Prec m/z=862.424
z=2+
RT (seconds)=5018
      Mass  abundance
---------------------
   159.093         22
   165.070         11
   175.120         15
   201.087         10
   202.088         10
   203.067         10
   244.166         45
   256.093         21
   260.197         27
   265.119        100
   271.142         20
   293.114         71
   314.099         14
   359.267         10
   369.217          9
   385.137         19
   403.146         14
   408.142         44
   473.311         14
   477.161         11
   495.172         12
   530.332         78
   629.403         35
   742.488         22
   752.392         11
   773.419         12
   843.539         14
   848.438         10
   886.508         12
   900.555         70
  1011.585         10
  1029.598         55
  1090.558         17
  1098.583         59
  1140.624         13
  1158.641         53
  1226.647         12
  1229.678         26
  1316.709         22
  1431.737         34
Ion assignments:
y(2) 260.197
y(3) 359.267
y(4) 473.311
y(5) 530.332
y(6) 629.403
y(7) 742.488
y(8) 843.539
y(9) 900.555
y(10) 1029.598
y(11) 1158.641
y(12) 1229.678
y(13) 1316.709
y(14) 1431.737
b(2) 293.114
b(3) 408.142
b(4) 495.172
y(10)-H2O 1011.585
y(11)-H2O 1140.624
b(4)-H2O 477.161
a(2) 265.119
internal AE 201.087
internal DS 203.067
internal VGN 271.142
internal EDSA 403.146
Best hit: YEDSAEEGTLVGNVLK - 0.99
PTMs: none; Matched intensity: 72%; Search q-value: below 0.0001; Precursor neutral mass: 1722.833 Da

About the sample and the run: Organism of origin: Bombyx mori. Recorded for this sample: material: whole animal; time: pupa, day 3 post-pupation; stage: pupa. The digesting enzyme was trypsin. MS/MS on Orbitrap Exploris 480, fragmentation by HCD.